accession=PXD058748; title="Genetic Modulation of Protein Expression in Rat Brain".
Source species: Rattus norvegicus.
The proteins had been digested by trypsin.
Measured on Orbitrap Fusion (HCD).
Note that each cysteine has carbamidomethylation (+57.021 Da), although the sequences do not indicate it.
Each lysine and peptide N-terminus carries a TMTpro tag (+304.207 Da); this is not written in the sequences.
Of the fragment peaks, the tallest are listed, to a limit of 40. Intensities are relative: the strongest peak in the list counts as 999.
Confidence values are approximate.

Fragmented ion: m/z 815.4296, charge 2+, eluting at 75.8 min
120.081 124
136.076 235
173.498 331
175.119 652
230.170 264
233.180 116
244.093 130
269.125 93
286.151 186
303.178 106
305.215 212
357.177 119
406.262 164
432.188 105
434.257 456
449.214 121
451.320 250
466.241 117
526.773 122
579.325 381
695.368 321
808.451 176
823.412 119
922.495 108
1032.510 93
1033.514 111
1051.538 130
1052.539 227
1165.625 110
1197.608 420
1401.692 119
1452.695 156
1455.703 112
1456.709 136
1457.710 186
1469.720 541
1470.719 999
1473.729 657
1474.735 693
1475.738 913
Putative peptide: EFNLNELYQR, very high
Modified residues: only the fixed ones | Elemental formula: C67[13C]7H113N17[15N]2O22 | Calculated monoisotopic mass: 1628.8483 Da | Error: -2.2 ppm | Backbone bonds with an ion: 8 of 9 | Measured neutral mass: 1628.845 Da
Fragment ions: 120.081: imm F, 136.076: imm Y, 175.119: y1, 286.151: y2-NH3, 303.178: y2, 305.215: intact tag, 357.177: internal LNE, 406.262: a1, 434.257: b1, 449.214: y3-NH3, 466.241: y3, 579.325: y4, 695.368: b3, 808.451: b4, 922.495: b5, 1032.510: y8-NH3, 1033.514: y8-NH3 iso1, 1051.538: b6